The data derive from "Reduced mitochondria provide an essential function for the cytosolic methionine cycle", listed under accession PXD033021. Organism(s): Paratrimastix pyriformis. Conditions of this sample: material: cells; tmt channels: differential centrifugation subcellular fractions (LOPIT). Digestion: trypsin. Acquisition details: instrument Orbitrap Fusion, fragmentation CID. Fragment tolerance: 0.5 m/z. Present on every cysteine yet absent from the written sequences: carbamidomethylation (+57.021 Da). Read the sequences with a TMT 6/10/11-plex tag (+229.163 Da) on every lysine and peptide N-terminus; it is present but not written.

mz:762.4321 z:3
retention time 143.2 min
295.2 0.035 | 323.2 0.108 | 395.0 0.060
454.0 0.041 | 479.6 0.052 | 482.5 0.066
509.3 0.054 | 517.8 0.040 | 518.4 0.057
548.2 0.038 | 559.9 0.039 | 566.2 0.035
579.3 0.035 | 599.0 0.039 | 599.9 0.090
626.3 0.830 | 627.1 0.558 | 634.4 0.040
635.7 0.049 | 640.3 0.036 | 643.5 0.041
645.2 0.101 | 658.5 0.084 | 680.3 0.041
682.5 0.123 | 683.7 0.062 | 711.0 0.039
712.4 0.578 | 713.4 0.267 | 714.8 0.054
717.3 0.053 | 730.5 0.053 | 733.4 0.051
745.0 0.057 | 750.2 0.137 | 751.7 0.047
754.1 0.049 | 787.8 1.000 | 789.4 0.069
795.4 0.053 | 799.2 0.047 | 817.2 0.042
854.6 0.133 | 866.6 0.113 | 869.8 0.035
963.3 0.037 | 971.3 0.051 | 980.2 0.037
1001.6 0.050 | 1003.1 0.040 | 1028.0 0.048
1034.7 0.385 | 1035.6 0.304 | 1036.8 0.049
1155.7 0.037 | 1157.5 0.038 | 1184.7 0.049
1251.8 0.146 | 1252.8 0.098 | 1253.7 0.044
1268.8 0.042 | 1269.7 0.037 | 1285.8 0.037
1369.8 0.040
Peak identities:
1251.8 y10
626.3 y10++
787.8 y14++
712.4 b5
1034.7 b9
869.8 b15++
643.5 y5-H2O
713.4 b5 iso1
1035.6 b9 iso1
1252.8 y10 iso1
Top candidate: QALGIPPGAPPPWLINMQR
Certainty: probable
Alternatives: n/a
Molecular formula: C103[13C]4H170N27[15N]O25S | Matched intensity: 51% | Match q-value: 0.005 | Organism: Paratrimastix pyriformis | Neutral mass: 2284.274 Da | Order not shown by the fragments: Q1-I5, P6-A9, P10-I15, N16-R19